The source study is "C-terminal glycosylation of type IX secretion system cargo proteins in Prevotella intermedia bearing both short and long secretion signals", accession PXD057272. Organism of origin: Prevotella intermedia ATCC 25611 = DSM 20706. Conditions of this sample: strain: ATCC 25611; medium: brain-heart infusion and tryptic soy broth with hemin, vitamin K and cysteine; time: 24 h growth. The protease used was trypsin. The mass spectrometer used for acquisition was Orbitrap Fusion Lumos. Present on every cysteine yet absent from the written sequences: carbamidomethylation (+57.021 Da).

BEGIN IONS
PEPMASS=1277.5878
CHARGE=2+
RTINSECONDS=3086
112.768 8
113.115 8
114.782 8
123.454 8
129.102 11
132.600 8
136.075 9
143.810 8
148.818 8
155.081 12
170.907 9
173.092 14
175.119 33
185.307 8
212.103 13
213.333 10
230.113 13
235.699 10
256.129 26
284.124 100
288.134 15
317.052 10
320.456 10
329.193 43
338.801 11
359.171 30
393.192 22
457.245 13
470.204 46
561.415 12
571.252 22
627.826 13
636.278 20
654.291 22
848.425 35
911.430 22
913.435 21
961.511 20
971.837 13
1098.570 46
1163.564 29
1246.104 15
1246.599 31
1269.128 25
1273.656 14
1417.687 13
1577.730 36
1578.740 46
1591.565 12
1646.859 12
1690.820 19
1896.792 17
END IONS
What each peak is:
m/z 284.124: b_2
m/z 1578.740: y_14-CH4SO 13C
m/z 470.204: b_3
m/z 1098.570: y_10-CH4SO
m/z 329.193: y_3-CH4SO
m/z 1577.730: y_14-CH4SO
m/z 848.425: y_8-CH4SO
m/z 175.119: y_1
m/z 256.129: a_2
m/z 654.291: b_5-H2O
m/z 393.192: y_3
m/z 571.252: b_4
m/z 913.435: b_7
m/z 961.511: y_9-CH4SO
m/z 1690.820: y_15-CH4SO
m/z 136.075: imm(Y)
Best hit: (+26)-EQWTTQISNYDHLGSIFDAM(ox)R
Certainty: weak
Precursor neutral mass: 2553.161 Da